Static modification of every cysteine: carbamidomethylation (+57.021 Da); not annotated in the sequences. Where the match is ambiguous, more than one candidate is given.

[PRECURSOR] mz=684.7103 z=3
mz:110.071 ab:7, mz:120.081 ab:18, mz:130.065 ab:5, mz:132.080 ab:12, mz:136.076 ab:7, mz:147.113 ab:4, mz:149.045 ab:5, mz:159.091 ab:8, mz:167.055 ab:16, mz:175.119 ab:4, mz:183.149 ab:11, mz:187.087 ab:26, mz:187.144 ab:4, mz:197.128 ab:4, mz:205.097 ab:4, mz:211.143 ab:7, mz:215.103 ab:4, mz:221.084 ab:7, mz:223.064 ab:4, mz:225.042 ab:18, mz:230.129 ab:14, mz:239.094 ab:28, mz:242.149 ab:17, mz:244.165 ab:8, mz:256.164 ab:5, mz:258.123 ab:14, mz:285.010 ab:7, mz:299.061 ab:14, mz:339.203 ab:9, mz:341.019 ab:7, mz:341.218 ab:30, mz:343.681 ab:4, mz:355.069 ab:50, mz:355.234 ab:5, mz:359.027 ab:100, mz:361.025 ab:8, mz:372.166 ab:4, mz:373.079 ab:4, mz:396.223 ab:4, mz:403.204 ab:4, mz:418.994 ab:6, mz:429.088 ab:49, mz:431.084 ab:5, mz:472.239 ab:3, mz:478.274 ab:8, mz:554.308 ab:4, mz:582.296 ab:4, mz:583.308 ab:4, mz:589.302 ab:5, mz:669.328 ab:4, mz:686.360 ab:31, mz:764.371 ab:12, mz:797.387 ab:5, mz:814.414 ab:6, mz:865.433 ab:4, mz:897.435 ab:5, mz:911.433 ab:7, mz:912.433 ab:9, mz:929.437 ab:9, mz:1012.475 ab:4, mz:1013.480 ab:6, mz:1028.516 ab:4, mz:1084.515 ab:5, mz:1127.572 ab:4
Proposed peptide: GALLVDLSGVVVDQPSVNNR
ID confidence: 99%
Calculated mass: 2051.1011 Da
Precursor error: +3.9 ppm
Explained intensity: 17%
Bonds covered: 10 of 19
Observed mass: 2051.109 Da
Identified fragments: y1 175.119 | b3 242.149 | y6^2 343.681 | b4 355.234 | y3 403.204 | y5 589.302 | y6-NH3 669.328 | y6 686.360 | y7-NH3 797.387 | y7 814.414 | y8-H2O 911.433 | y8-NH3 912.433 | y8 929.437 | y9 1028.516 | y10 1127.572

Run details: Cleavage enzyme: trypsin. Instrument: Q Exactive, HCD.